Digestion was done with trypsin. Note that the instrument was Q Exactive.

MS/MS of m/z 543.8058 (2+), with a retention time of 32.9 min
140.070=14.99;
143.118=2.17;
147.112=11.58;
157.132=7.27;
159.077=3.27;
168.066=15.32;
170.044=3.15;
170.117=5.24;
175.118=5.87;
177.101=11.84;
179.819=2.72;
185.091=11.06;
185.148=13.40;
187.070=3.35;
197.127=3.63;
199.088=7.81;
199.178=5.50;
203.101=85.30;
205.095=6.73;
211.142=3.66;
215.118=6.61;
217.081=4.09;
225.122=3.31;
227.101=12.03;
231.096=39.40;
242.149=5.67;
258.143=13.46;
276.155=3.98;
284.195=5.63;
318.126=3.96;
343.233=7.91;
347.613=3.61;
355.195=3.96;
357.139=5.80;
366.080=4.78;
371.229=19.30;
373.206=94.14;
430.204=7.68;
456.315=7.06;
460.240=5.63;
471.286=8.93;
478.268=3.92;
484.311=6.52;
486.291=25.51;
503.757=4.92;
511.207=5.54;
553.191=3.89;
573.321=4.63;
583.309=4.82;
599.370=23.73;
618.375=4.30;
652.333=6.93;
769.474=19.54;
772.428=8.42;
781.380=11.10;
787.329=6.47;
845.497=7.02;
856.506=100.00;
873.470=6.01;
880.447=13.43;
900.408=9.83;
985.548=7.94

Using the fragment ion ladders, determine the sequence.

The neutral mass is 1085.597 Da for the 2+ precursor at m/z 543.8058.

Here is the y series, read from the C-terminus and starting from water plus a proton (19.018):
y1 147.112: +128.094 = K
y2 276.155: +129.043 = E
y3 373.206: +97.051 = P
y4 486.291: +113.085 = L/I
y5 599.370: +113.079 = L/I
y7 769.474: +170.104 = a mass that would fit A + V, or G + L/I
y8 856.506: +87.032 = S
y9 985.548: +129.042 = E
What remains between the final y ion and the whole peptide (MH+)? 101.06 = T

The b ladder begins at 1.007 (a proton) and is read from the N-terminus:
b2 231.096: +230.089 = a mass that would fit E + T
b3 318.126: +87.030 = S

Combined: TES[170.104 Da]LLPEK. These steps give only the mass of each gap. Read L as L or I.

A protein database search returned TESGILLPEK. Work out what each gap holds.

GI accounts for the 170.104 gap (calc. 170.106).
Total: 1085.597 Da calculated, 1085.597 Da from the precursor.

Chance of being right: 99%
Assigned peaks: y1 147.112 | a2 203.101 | int LP 211.142 | int ES 217.081 | int PE 227.101 | b2 231.096 | y2-H2O 258.143 | y2 276.155 | int GIL 284.195 | b3 318.126 | y3-H2O 355.195 | b4-H2O 357.139 | int SGIL 371.229 | y3 373.206 | y4 486.291 | b6-H2O 583.309 | y5 599.370 | y7 769.474 | y8 856.506 | y9 985.548